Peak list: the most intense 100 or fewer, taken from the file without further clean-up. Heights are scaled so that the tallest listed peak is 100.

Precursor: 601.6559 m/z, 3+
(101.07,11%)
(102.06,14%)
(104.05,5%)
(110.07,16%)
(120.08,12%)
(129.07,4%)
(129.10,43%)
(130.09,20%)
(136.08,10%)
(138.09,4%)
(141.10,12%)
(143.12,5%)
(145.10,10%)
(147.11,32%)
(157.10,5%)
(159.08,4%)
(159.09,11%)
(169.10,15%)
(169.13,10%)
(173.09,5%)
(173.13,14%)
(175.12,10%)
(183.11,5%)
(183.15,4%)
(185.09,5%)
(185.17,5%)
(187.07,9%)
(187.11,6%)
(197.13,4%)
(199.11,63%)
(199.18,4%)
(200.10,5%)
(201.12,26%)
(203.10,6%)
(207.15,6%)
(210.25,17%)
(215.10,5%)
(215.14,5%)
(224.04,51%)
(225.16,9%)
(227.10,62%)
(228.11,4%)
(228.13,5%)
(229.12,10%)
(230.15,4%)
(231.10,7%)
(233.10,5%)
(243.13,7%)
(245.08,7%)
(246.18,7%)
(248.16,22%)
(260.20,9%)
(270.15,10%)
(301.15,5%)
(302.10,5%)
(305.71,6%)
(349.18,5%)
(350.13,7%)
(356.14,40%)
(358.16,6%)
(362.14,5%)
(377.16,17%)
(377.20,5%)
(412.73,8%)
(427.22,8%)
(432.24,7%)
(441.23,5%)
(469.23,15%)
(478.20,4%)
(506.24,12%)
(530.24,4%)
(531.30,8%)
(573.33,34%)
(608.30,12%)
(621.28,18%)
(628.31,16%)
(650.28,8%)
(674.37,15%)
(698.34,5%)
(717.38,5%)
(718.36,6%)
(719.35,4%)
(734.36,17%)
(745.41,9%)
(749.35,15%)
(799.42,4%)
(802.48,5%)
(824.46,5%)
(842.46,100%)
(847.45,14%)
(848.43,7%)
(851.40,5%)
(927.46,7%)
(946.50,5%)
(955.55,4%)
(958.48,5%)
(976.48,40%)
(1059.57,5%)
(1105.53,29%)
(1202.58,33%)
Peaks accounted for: 147.11 [y1+], 573.33 [y5+], 674.37 [y6+], 745.41 [y7+], 842.46 [y8+], 955.55 [y9+], 173.09 [b2+], 301.15 [b3+], 650.28 [b6+], 749.35 [b7+], 129.10 [y1-H2O+], 130.09 [y1-NH3+], 824.46 [y8-H2O+], 412.73 [y8-H2O++], 145.10 [a2+], 270.15 [int PAT], 350.13 [int YAD], 427.22 [int PSLE], 478.20 [int QYAD], 101.07 [Q immonium], 102.06 [E immonium], 136.08 [Y immonium]
Assignment: TAQYADVVLPATPSLEK (near certain)
Theoretical neutral mass: 1801.9462 Da; Protein: Putative formate dehydrogenase YrhE (yrhE, Q795Y4); Protein positions: 691-707; Taxon: Bacillus subtilis; Stretches of unproven order: T1-A2, Y4-D6, P13-E16

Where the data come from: Material from Bacillus subtilis subsp. subtilis str. 168 was analysed. Conditions of this sample: strain: 168. The enzyme used for digestion was trypsin. These spectra were measured on Q Exactive.